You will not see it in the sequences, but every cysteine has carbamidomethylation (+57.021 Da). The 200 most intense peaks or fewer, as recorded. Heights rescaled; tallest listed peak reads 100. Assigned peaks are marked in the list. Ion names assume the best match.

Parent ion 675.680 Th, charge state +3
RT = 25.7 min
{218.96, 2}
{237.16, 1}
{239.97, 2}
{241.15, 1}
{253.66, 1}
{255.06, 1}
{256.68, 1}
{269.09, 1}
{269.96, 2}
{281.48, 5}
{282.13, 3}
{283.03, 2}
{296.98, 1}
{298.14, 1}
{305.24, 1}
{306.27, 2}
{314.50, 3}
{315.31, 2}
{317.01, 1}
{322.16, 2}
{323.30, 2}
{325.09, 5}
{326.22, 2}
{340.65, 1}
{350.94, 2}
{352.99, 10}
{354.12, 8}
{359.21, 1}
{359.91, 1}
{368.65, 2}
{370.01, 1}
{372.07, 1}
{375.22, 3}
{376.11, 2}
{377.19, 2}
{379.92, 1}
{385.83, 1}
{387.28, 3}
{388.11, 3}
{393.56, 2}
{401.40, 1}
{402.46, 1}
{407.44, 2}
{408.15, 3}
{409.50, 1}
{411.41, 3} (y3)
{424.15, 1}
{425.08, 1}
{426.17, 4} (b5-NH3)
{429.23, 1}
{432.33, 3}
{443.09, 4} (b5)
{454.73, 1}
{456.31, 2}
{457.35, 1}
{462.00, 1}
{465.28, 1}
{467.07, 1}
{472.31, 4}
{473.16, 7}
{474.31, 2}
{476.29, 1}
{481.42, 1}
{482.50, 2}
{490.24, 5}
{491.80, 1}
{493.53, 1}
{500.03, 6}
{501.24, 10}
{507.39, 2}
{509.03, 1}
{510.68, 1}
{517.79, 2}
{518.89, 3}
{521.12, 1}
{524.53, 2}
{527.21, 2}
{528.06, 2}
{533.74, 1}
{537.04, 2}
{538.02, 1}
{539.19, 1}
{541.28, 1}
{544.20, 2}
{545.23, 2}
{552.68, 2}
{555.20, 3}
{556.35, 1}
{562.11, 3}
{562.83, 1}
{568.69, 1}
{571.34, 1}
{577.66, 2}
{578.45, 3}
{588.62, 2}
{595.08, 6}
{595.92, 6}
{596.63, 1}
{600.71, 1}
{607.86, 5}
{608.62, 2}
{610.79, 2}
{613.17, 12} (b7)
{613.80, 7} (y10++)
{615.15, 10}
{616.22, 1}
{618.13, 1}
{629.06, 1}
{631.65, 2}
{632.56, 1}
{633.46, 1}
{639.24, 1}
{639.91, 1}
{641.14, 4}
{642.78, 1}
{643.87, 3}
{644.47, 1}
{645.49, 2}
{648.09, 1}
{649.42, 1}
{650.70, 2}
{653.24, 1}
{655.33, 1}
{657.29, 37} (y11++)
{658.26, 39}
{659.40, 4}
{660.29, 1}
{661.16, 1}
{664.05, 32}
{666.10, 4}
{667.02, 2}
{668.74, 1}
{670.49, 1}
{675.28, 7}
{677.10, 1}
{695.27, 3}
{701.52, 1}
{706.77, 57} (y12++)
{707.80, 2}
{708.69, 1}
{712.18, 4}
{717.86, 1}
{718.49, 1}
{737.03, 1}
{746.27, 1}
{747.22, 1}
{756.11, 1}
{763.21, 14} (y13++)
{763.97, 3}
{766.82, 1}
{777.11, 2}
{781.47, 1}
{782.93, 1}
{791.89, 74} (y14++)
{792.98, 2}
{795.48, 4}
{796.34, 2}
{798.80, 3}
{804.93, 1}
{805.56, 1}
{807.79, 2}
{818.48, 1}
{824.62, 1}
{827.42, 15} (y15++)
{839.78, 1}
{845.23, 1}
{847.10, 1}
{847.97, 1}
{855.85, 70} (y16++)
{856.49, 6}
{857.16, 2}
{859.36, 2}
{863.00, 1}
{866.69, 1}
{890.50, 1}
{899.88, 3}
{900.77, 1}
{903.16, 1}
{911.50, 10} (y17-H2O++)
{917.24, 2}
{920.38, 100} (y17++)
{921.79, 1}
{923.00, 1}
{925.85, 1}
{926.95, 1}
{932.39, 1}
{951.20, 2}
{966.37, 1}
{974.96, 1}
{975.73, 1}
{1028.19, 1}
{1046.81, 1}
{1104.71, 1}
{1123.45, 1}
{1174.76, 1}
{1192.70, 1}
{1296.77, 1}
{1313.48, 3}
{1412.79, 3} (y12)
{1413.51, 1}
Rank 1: GQEGAGIVSCDEGKLLVHR - 0.99
Molecular formula: C84H141N27O29S | Calculated mass: 2024.0109 Da | Explained intensity: 48% | Backbone bonds with an ion: 9 of 18 | Protein match: Amidophosphoribosyltransferase (purF, A0A2T5IIH2)

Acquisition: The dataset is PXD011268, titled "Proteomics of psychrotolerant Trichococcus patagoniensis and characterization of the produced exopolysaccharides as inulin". The sample originates from Trichococcus patagoniensis. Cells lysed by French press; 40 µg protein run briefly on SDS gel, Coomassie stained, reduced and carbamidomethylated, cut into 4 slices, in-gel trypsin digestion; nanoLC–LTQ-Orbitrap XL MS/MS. The proteins underwent trypsin digestion. Which fragmentation method? CID. The fragment scans are low resolution (about ±0.5 m/z).